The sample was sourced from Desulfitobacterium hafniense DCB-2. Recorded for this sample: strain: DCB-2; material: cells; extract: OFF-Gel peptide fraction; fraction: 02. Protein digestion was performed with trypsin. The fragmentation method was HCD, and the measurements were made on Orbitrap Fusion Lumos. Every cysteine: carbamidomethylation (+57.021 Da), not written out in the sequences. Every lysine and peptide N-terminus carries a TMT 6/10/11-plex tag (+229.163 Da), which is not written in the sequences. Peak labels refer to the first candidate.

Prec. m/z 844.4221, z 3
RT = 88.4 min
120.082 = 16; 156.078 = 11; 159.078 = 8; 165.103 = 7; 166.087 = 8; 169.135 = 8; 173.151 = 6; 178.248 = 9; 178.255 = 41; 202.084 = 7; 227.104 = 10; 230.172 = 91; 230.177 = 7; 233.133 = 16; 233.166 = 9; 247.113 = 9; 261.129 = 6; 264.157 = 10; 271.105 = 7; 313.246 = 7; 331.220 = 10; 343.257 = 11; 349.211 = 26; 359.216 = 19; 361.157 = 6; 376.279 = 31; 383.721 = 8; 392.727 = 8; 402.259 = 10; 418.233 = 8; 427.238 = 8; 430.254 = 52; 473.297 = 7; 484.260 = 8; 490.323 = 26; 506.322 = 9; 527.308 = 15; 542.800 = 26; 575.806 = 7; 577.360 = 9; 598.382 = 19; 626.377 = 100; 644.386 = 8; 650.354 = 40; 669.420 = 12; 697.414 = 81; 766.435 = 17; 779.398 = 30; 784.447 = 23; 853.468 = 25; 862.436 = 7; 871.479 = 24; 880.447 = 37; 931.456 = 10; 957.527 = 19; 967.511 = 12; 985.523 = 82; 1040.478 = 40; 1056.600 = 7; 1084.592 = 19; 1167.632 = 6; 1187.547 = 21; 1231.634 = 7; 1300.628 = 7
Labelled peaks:
- 120.082: imm(F)
- 159.078: int AS
- 202.084: int SN
- 230.172: cleaved tag
- 233.133: int M[Oxidation]L-28
- 247.113: int VM[Oxidation]
- 261.129: int M[Oxidation]L
- 331.220: a1
- 359.216: b1
- 361.157: int NVM[Oxidation]
- 376.279: y1
- 402.259: a2
- 430.254: b2
- 473.297: y2-17
- 490.323: y2
- 527.308: b3
- 598.382: a4
- 626.377: b4
- 650.354: y3
- 669.420: a5
- 697.414: b5
- 766.435: b6-18
- 779.398: y4
- 784.447: b6
- 853.468: b7-18
- 862.436: y5-18
- 871.479: b7
- 880.447: y5
- 957.527: a8
- 967.511: b8-18
- 985.523: b8
- 1040.478: y6
- 1056.600: a9
- 1084.592: b9
- 1167.632: b10-64
- 1187.547: y7
- 1231.634: b10
- 1300.628: y8
Best candidate: EAPVASSNVM[Oxidation]LFCTECNK
Estimated probability: 99%
Modified residues: oxidation on M10; Elemental formula: C101[13C]8H177N25[15N]2O35S3; Monoisotopic mass: 2530.2272 Da; Precursor mass error: +6.8 ppm; Cleavages seen: 17 of 17; Protein match: Large ribosomal subunit protein uL24 (rplX, B8G1X7); Position in protein: 67-84; Measured neutral mass: 2530.244 Da; Residues the ladder does not order: none